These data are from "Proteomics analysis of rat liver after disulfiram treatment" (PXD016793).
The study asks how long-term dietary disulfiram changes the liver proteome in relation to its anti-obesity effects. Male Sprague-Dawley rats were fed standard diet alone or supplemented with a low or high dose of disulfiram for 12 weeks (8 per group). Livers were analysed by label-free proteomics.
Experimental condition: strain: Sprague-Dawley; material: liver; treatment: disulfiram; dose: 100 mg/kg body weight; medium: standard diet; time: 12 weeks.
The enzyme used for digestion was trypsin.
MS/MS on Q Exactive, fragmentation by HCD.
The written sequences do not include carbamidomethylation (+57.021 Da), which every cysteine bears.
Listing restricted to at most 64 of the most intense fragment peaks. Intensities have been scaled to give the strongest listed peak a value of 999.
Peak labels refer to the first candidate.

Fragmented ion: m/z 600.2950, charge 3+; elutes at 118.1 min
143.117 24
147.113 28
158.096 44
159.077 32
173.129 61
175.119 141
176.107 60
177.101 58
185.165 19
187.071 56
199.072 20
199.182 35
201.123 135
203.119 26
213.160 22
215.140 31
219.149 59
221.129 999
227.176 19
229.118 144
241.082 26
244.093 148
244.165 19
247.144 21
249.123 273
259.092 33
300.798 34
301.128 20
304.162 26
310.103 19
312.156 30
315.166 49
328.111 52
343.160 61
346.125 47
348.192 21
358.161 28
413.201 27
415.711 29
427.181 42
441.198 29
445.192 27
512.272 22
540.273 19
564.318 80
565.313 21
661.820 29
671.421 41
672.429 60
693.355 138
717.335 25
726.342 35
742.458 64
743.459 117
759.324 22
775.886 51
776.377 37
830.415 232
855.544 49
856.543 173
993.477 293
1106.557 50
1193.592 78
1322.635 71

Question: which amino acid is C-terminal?
Arginine, written R.

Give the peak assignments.
175.119 = y1+ +R | 304.162 = y2+ +E | 564.318 = y4+ +FL | 693.355 = y5+ +E | 830.415 = y6+ +H | 415.711 = y6++ | 993.477 = y7+ +Y | 1106.557 = y8+ +I | 1193.592 = y9+ +S | 1322.635 = y10+ +E | 661.820 = y10++ | 726.342 = y11++ +E | 249.123 = b2+ +TF | 348.192 = b3+ +V | 717.335 = y11-H2O++ | 221.129 = a2+ | 173.129 = internal SI-CO | 201.123 = internal SI | 219.149 = internal FV-CO | 229.118 = internal VE | 241.082 = internal EE-H2O | 247.144 = internal FV | 259.092 = internal EE | 301.128 = internal YH | 328.111 = internal EES-H2O | 346.125 = internal EES | 358.161 = internal VEE | 445.192 = internal VEES

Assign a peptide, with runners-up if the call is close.
#1 TFVEESIYHEFLER: 0.99

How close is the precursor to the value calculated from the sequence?
Against the calculated m/z of 600.2931, the error is +3.2 ppm.

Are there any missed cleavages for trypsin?
Missed sites: 0.

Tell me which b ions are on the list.
b2 and b3.